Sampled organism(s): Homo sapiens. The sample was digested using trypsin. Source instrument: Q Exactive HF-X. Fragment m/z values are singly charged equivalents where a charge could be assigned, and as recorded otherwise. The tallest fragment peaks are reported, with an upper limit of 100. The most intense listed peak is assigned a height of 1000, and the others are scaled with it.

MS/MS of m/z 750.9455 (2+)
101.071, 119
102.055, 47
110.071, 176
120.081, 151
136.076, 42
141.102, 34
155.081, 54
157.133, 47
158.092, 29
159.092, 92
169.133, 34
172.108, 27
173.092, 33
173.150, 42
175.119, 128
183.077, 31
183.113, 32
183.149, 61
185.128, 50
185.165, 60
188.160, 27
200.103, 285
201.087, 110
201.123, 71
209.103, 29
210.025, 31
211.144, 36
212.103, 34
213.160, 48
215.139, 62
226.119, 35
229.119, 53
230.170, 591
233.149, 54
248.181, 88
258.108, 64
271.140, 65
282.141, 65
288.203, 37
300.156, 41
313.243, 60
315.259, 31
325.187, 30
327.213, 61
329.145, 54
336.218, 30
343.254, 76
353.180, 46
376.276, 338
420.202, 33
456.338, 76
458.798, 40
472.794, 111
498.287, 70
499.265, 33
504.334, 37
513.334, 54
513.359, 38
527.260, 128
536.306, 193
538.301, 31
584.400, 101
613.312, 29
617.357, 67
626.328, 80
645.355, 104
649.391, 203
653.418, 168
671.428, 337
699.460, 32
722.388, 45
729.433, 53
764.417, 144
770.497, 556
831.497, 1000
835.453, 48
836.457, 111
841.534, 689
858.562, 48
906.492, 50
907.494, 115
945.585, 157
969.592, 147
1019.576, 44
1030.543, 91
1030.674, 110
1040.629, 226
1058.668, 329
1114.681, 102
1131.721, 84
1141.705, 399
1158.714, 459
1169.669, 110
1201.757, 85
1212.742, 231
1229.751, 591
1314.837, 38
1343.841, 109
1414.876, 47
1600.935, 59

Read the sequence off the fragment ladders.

A precursor at m/z 750.9455 with charge 2+ means a neutral mass of 1499.876 Da.

Start at 1.007 (a proton) and follow the b series from the N-terminus:
b1 343.254: +342.247 = L/I with the terminal +229.16
b2 456.338: +113.084 = L/I
b3 513.359: +57.021 = G
b4 584.400: +71.041 = A
b5 671.428: +87.028 = S
b6 770.497: +99.069 = V
b7 841.534: +71.037 = A
b8 969.592: +128.058 = Q
b9 1040.629: +71.037 = A
b10 1169.669: +129.040 = E
Gap between the last b ion and the whole peptide (MH+, less water): 313.20 = unidentified residues

Together the steps give (tmt)-LLGASVAQAE(313.20 Da), with each open stretch written as its mass. Any L could be I.

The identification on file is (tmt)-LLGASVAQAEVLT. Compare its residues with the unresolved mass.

Gap 313.20 -> VLT (313.200)
Whole peptide: calculated 1499.876 Da, measured 1499.876.

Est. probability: 99%
Assigned peaks: 233.149 is y2, 343.254 is b1, 456.338 is b2, 513.359 is b3, 584.400 is b4, 671.428 is b5, 770.497 is b6, 841.534 is b7, 969.592 is b8, 1040.629 is b9, 1169.669 is b10, 102.055 is y1-H2O, 215.139 is y2-H2O, 653.418 is b5-H2O, 315.259 is a1, 271.140 is int. AQA, 300.156 is int. AEV, 329.145 is int. QAE, 101.071 is immonium Q, 230.170 is cleaved tag